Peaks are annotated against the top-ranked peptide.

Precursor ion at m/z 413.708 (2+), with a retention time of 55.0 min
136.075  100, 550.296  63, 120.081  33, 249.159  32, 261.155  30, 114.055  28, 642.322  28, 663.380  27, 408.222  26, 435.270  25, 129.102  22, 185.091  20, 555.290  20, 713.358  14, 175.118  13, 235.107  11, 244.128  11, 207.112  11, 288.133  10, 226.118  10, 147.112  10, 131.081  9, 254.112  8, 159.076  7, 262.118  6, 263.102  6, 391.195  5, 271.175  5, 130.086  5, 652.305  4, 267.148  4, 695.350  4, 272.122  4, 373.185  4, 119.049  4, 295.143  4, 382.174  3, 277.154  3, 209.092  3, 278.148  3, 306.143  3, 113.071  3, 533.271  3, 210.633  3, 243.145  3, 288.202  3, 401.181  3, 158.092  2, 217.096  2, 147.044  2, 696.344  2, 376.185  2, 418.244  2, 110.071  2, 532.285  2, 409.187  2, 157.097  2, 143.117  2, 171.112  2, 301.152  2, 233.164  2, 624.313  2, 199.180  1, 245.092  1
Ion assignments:
imm(F)	120.081
y2+	261.155
b1+	114.055
y5+	642.322
y3+	408.222
y1-H2O+	129.102
b2+	185.091
y4+	555.290
y6+	713.358
a3+	244.128
internal-ASF-H2O	288.133
y1+	147.112
b3-H2O+	254.112
y3-NH3+	391.195
y1-NH3+	130.086
y6-H2O+	695.350
b3+	272.122
internal-SFF	382.174
y4++	278.148
internal-ASF	306.143
y2-H2O+	243.145
b4-H2O+	401.181
internal-FFN	409.187
a2+	157.097
y5-H2O+	624.313
Assignment: (+42.01)-AASFFNK
Confidence in the match: 0.99
Modified residues: acetylation on the N-terminus
Chemical formula: C39H55N9O11
Share of listed intensity explained: 43%
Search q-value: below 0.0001

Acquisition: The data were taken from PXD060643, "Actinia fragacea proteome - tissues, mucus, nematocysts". The sample was obtained from Actinia fragacea. The peptides result from digestion with trypsin. The peptides were measured on Q Exactive HF.